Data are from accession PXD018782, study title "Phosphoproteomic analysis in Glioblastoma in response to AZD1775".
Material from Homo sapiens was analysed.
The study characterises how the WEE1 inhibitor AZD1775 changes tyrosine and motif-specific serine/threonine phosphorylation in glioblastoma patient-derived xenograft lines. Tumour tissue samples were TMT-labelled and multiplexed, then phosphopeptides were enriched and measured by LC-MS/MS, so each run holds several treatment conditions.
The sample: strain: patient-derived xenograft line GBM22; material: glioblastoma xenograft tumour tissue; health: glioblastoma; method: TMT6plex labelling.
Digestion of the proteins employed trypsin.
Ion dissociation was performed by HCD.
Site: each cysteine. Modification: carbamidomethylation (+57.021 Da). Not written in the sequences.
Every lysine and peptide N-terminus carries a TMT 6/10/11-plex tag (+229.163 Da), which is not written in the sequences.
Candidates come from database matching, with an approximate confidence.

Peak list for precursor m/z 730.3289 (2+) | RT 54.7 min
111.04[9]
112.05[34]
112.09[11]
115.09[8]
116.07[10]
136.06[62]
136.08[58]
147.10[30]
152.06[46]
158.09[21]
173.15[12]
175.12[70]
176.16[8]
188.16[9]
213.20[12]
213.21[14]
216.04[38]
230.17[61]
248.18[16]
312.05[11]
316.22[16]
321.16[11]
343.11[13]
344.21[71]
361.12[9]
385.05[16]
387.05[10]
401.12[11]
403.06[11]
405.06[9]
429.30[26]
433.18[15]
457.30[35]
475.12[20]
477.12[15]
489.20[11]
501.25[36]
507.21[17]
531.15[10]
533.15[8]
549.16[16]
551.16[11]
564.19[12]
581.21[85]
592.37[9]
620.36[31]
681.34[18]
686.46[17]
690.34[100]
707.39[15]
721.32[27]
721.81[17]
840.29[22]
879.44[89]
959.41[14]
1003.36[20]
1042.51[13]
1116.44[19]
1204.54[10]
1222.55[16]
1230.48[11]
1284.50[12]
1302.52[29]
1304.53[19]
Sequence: NLYSGDYY(+79.97)R [fairly confident, 95%]
Elemental formula: C60[13C]4H92N14[15N]O22P
Calculated monoisotopic mass: 1458.6384 Da
Explained intensity: 52%
Protein: Discoidin domain-containing receptor 2 (DDR2, Q16832)
Taxon: Homo sapiens
Observed mass: 1458.643 Da
Order not fixed by the main ion series: G5-D6
Explained peaks:
111.04[9] unknown
112.05[34] unknown
112.09[11] imm. R-17
115.09[8] unknown
116.07[10] unknown
136.06[62] unknown
136.08[58] imm. Y
147.10[30] unknown
152.06[46] unknown
158.09[21] y_1-17
173.15[12] unknown
175.12[70] y_1
176.16[8] unknown
188.16[9] unknown
213.20[12] unknown
213.21[14] unknown
216.04[38] imm. Y(ph)
230.17[61] cleaved tag
248.18[16] unknown
312.05[11] unknown
316.22[16] a_1
321.16[11] unknown
343.11[13] unknown
344.21[71] b_1
361.12[9] unknown
385.05[16] unknown
387.05[10] unknown
401.12[11] y_2-17
403.06[11] unknown
405.06[9] unknown
429.30[26] a_2
433.18[15] unknown
457.30[35] b_2
475.12[20] unknown
477.12[15] unknown
489.20[11] unknown
501.25[36] unknown
507.21[17] unknown
531.15[10] unknown
533.15[8] unknown
549.16[16] unknown
551.16[11] unknown
564.19[12] y_3-17
581.21[85] y_3
592.37[9] a_3
620.36[31] b_3
681.34[18] prec-98(2+)
686.46[17] unknown
690.34[100] unknown
707.39[15] b_4
721.32[27] prec-18(2+)
721.81[17] prec-17(2+)
840.29[22] y_6
879.44[89] b_6
959.41[14] unknown
1003.36[20] y_7
1042.51[13] b_7
1116.44[19] y_8
1204.54[10] unknown
1222.55[16] unknown
1230.48[11] unknown
1284.50[12] unknown
1302.52[29] unknown
1304.53[19] unknown